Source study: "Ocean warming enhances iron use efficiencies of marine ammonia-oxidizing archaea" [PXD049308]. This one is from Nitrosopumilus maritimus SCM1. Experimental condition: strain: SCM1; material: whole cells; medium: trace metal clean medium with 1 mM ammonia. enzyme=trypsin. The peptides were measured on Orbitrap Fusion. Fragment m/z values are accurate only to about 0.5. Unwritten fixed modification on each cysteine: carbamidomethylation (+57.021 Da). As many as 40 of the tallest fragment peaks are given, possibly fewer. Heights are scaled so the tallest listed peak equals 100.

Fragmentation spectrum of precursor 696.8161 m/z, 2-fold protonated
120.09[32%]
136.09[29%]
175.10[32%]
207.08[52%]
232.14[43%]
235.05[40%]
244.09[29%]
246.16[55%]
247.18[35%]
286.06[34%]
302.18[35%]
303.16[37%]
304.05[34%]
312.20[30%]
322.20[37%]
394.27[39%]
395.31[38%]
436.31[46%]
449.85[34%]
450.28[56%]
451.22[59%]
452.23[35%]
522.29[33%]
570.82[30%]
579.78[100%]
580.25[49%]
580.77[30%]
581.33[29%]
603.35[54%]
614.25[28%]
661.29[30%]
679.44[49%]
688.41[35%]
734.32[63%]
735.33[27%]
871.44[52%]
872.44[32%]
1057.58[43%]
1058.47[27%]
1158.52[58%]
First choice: AYTGEHMEIEGR [firm, 99%]
Mods: none
Molecular formula: C58H89N17O21S
Calculated mass: 1391.6140 Da
Precursor mass error: +2.6 ppm
Protein match: SnoaL-like domain-containing protein (Nmar_1077, A9A4J5)
Location: 100-111
Species: Nitrosopumilus maritimus
Residues whose order the peaks leave open: G4-E5, E8-E10
Peak annotations: 175.10 [y1] | 232.14 [y2] | 603.35 [y5] | 734.32 [y6] | 871.44 [y7] | 436.31 [y7^2] | 1057.58 [y9] | 1158.52 [y10] | 579.78 [y10^2] | 661.29 [y11^2] | 235.05 [b2] | 522.29 [b5] | 207.08 [a2] | 136.09 [immonium Y] | 735.33 [y6 M+1] | 872.44 [y7 M+1] | 1058.47 [y9 M+1]